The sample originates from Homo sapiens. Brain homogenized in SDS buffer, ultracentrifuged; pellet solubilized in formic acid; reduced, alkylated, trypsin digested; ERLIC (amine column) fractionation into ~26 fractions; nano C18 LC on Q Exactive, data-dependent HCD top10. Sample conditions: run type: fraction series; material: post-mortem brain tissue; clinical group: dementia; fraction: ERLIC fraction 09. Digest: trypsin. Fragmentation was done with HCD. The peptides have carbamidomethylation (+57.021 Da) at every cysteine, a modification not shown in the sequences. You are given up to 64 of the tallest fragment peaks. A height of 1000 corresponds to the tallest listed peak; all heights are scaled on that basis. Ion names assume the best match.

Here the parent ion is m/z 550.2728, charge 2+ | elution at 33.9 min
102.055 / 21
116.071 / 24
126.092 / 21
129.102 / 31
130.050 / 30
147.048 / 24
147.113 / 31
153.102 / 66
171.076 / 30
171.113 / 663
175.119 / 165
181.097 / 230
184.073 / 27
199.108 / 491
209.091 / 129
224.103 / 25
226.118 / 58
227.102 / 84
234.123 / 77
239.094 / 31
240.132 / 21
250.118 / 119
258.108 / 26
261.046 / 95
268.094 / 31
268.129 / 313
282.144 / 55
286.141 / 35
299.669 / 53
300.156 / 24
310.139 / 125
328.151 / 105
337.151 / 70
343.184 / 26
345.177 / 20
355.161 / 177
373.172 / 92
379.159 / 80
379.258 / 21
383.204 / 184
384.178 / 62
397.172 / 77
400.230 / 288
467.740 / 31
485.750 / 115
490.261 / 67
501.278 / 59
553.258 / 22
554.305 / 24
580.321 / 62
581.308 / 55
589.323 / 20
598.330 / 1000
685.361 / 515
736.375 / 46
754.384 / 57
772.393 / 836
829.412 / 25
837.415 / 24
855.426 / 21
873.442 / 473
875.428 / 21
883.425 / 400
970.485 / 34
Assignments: 175.119 [y1 +R] | 400.230 [y3 +PQ] | 501.278 [y4 +T] | 598.330 [y5 +P] | 299.669 [y5++] | 685.361 [y6 +S] | 343.184 [y6++] | 772.393 [y7 +S] | 873.442 [y8 +T] | 970.485 [y9 +P] | 485.750 [y9++] | 130.050 [b1 +(ac)-S] | 227.102 [b2 +P] | 328.151 [b3 +T] | 383.204 [y3-NH3] | 580.321 [y5-H2O] | 581.308 [y5-NH3] | 754.384 [y7-H2O] | 855.426 [y8-H2O] | 209.091 [b2-H2O] | 310.139 [b3-H2O] | 397.172 [b4-H2O] | 102.055 [a1] | 199.108 [a2] | 300.156 [a3] | 226.118 [int PQ] | 268.129 [int PTS-H2O] | 286.141 [int PTS] | 373.172 [int PTSS]
Putative peptide: (ac)-SPTSSPTPQR [0.99]
Chemical formula: C45H74N14O18
Calculated monoisotopic mass: 1098.5306 Da
Matched intensity: 67%
Protein match: Dynamin-1 (DNM1, Q05193)
Protein positions: 774-783
Organism: Homo sapiens
Neutral mass: 1098.531 Da